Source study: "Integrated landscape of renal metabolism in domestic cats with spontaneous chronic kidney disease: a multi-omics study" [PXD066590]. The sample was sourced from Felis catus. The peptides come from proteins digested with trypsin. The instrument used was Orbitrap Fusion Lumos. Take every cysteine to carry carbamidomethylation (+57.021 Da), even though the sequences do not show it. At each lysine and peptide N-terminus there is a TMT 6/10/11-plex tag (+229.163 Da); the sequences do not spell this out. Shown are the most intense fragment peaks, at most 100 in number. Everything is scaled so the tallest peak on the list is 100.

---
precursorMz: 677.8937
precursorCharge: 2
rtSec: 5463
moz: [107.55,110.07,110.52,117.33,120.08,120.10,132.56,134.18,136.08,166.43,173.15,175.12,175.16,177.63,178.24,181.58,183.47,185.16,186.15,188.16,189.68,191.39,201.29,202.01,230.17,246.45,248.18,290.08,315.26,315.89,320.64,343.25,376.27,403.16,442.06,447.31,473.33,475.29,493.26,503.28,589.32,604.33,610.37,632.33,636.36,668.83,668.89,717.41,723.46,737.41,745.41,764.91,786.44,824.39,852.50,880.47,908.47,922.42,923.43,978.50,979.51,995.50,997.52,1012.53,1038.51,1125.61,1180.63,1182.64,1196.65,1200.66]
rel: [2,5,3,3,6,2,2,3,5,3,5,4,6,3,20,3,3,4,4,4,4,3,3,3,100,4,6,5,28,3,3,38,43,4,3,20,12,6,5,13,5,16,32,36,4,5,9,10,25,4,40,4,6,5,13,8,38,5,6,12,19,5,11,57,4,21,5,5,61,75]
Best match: ICELYAK, 0.50; LCELYAK, 0.50
What each peak is (first sequence): y1 376.27, y2 447.31, y3 610.37, y4 723.46, y5 852.50, y6 1012.53, b1 343.25, b2 503.28, b3 632.33, b4 745.41, b5 908.47, b6 979.51, y6-17 995.50, a1 315.26, a2 475.29, a3 604.33, a4 717.41, a5 880.47, precursor-18^2 668.89, internal CE 290.08, internal CEL 403.16, immonium Y 136.08, intact tag 230.17